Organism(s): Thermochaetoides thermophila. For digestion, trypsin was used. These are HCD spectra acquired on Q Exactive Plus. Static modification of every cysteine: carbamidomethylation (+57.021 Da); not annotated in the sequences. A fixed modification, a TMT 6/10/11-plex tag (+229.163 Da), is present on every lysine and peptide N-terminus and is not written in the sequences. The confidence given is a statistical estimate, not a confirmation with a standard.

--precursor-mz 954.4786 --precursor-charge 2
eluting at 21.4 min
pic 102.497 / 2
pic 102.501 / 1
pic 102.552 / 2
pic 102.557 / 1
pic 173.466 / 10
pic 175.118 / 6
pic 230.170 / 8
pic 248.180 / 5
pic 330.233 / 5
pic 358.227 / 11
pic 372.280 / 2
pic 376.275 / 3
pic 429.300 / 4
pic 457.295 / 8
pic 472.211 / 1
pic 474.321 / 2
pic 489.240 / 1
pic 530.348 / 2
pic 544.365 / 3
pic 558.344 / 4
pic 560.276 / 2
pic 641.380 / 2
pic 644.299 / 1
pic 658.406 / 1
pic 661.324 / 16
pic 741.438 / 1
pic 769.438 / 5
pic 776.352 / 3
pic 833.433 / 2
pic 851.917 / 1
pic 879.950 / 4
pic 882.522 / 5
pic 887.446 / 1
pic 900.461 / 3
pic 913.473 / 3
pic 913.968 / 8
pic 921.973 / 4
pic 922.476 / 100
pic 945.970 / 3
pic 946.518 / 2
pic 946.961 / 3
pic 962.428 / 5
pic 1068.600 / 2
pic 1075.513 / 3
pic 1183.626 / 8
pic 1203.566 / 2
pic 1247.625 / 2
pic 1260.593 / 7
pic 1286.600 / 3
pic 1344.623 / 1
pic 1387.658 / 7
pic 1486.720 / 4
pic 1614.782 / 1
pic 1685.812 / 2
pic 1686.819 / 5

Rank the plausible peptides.
QVTM[+15.9949]QLWDTAGQER
Certainty: confident, 99%

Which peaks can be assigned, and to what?
175.118: y1
230.170: whole tag
330.233: a1
358.227: b1
429.300: a2
457.295: b2
472.211: y4-17
489.240: y4
530.348: a3
558.344: b3
560.276: y5
641.380: b4-64
644.299: y6-17
661.324: y6
769.438: b5-64
776.352: y7
833.433: b5
882.522: b6-64
922.476: precursor-64(2+)
945.970: precursor-17(2+)
946.518: b6
962.428: y8
1068.600: b7-64
1075.513: y9
1183.626: b8-64
1203.566: y10
1247.625: b8
1286.600: y11-64
1387.658: y12-64
1486.720: y13-64

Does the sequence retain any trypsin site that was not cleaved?
None.

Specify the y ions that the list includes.
y1, y4, y5, y6, y7, y8, y9 and y10.